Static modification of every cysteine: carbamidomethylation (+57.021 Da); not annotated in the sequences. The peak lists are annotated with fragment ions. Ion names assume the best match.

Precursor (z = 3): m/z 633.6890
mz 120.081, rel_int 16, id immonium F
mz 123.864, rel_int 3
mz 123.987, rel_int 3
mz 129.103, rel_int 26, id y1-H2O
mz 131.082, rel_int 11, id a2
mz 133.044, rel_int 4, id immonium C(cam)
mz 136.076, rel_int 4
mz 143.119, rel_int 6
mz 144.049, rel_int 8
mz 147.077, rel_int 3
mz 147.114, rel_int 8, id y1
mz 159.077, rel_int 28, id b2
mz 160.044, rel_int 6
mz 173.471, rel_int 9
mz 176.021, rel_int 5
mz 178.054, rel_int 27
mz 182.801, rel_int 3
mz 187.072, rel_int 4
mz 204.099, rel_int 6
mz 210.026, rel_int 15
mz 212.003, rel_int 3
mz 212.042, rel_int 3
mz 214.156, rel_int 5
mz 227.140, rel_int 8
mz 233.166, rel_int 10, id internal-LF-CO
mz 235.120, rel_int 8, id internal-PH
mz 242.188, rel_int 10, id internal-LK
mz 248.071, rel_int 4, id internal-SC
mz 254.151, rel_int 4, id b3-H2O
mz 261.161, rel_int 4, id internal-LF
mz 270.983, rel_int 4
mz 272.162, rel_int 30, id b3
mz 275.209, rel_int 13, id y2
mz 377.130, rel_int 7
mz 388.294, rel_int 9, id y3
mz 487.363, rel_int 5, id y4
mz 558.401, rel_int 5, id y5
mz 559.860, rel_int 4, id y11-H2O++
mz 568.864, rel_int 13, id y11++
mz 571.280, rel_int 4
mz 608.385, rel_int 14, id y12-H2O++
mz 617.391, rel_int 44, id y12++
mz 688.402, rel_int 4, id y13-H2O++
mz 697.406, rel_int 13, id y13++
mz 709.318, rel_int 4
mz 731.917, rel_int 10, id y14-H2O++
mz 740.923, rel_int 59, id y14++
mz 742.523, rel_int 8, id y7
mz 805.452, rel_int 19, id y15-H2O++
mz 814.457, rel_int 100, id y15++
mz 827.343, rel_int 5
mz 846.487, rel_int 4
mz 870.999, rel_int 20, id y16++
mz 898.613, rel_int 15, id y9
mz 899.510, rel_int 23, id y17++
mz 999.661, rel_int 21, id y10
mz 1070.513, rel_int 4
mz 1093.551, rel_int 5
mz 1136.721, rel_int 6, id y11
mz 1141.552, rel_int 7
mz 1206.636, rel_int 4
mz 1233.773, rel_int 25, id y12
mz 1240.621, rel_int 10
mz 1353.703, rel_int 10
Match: TGLFSCPHTGVALAVLKK - confident, 99%
Calculated monoisotopic mass: 1898.0448 Da | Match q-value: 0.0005 | Source protein: Threonine synthase (KsCSTR_15440, Q1Q1K9) | Residues: 358-375

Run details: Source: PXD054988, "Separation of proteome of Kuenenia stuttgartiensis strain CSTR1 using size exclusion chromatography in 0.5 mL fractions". Sample origin: Candidatus Kuenenia stuttgartensis. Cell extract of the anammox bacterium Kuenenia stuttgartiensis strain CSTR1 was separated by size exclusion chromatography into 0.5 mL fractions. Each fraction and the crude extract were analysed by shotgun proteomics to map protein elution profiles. French press lysis, SEC (Superdex 200, 100 mM ammonium bicarbonate), GAPDH internal standard, DTT/IAA, trypsin digestion, C18 desalting, nano-LC-MS/MS on Orbitrap Fusion, 60 min gradient. Sample conditions: run type: fraction series; strain: CSTR1; material: cell extract; extract: size exclusion fraction F17 (0.5 mL); fraction: F17. Peptides were produced with trypsin as the protease. Measured on Orbitrap Fusion (HCD).